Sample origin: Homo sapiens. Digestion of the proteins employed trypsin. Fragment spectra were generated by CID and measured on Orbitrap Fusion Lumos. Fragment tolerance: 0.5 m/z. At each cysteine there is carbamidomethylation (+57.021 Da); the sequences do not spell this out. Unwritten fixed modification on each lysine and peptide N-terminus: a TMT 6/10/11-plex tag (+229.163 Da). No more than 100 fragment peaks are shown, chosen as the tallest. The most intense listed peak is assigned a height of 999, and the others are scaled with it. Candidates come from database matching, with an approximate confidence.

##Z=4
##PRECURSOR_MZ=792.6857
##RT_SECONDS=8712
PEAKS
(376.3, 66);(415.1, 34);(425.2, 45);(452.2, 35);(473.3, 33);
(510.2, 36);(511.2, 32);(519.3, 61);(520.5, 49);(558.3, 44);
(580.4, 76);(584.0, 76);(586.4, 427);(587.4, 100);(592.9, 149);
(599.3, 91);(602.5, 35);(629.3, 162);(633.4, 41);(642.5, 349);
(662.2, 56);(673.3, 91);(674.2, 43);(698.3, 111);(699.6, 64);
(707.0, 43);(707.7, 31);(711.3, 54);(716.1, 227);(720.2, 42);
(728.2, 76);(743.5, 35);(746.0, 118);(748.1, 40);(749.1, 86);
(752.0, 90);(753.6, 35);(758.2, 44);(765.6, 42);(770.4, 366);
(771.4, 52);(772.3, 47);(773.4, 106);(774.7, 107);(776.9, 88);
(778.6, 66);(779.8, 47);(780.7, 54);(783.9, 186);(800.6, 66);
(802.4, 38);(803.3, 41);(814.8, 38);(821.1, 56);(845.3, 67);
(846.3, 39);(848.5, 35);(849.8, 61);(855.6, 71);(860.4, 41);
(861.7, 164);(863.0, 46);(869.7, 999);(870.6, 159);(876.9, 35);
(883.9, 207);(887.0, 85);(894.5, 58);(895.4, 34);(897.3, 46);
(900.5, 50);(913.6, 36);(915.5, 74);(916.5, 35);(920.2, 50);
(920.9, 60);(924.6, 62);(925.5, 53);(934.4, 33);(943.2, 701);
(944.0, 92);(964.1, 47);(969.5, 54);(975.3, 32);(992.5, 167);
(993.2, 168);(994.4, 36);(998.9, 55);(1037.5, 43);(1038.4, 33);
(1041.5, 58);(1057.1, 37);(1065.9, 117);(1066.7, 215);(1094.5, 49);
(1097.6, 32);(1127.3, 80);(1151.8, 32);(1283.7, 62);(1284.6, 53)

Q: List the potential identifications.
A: DQIPSPGLM[+15.9949]VFPKPVTALEYTFSR
Est. probability: 99%

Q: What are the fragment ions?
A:
869.7	y13++
943.2	y14++ or b13++
586.4	b3
770.4	b5
642.5	y11++ or b10++
716.1	b11++
992.5	y15++
861.7	y21+++
629.3	y14+++
592.9	b9++
1065.9	y16++
587.4	b3 iso1
673.3	y5
749.1	y17+++
915.5	y7
924.6	b7
771.4	b5 iso1
558.3	a3
674.2	y5 iso1
1037.5	b8
802.4	y6
916.5	y7 iso1
1038.4	b8 iso1
473.3	b2